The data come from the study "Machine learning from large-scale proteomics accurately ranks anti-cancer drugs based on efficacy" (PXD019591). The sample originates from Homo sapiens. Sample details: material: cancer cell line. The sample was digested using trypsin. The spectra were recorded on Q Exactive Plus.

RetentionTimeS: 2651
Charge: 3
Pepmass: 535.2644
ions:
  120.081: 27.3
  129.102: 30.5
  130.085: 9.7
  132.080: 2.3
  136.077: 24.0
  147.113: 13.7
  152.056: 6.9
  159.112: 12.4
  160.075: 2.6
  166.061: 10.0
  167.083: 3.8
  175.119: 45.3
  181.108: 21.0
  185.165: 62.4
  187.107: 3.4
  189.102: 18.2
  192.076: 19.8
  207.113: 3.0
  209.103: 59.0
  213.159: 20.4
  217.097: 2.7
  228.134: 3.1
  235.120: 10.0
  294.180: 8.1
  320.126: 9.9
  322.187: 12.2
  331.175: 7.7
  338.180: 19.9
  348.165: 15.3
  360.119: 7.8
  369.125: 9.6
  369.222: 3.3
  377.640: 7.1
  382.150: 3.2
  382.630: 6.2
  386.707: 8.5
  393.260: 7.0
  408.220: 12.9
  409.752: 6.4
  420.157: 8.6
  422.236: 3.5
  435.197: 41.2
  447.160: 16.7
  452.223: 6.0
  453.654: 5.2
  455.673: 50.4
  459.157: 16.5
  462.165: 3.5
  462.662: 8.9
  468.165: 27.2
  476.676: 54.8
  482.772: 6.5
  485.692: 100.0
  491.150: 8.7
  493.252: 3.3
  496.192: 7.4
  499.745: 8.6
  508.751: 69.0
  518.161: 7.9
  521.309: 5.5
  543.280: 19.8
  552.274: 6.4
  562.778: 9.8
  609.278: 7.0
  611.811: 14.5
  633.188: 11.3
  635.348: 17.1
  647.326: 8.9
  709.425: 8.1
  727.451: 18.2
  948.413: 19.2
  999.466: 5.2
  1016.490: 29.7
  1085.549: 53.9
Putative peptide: VIAHPS[+79.9663]FHNINFK
P(correct): 99%
Elemental formula: C72H107N20O20P | Intensity explained: 26% | Taxon: Homo sapiens
Labelled peaks: {"y1 +K": 147.113, "y2 +F": 294.180, "y3 +N": 408.220, "y4 +I": 521.309, "y5 +N": 635.348, "y6²⁺ +H": 386.707, "b2 +VI": 213.159, "y1-H2O": 129.102, "y1-NH3": 130.085, "y9-H3PO4": 1085.549, "y9-H3PO4²⁺": 543.280, "y10-H3PO4²⁺": 611.811, "y11-H3PO4²⁺": 647.326, "b9-H3PO4²⁺": 493.252, "a2": 185.165, "IAH internal": 322.187, "immonium F": 120.081}